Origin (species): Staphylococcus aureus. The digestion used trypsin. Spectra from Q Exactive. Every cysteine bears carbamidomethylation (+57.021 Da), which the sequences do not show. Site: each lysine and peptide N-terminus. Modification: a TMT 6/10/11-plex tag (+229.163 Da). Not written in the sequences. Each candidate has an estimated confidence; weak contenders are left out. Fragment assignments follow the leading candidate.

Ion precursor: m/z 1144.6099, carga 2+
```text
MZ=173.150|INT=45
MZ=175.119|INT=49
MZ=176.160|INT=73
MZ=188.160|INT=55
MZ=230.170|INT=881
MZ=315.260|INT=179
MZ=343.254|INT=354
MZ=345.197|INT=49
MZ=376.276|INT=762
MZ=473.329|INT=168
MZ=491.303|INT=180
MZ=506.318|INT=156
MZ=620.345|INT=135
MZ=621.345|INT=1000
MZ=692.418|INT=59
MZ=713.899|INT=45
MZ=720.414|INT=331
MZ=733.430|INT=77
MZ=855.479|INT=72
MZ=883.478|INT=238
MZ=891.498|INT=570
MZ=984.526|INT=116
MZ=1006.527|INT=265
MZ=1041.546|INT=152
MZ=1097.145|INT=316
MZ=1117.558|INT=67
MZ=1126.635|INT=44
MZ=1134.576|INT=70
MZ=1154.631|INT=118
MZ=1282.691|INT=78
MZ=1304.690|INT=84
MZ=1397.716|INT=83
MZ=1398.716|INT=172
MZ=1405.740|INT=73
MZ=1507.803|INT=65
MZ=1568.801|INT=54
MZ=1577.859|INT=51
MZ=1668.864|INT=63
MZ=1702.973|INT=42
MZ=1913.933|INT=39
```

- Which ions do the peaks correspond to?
  y1 +K (376.276) | y2 +D (491.303) | y3 +E (620.345) | y4 +L (733.430) | y6 +GT (891.498) | y7 +N(+0.98) (1006.527) | y8 +Q (1134.576) | y10 +GI (1304.690) | y11 +T (1405.740) | y12 +Y (1568.801) | b1 +L (343.254) | b2 +Y (506.318) | b3 +D (621.345) | b4 +V (720.414) | b5 +Y (883.478) | b6 +T (984.526) | b7 +G (1041.546) | b8 +I (1154.631) | b9 +Q (1282.691) | b10 +N(+0.98) (1397.716) | b13 +GTL (1668.864) | y8-NH3 (1117.558) | a1 (315.260) | a4 (692.418) | a5 (855.479) | a8 (1126.635) | intact tag (230.170)

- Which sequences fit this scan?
  #1 LYDVYTGIQN(+0.98)GTLEDK, probability 99%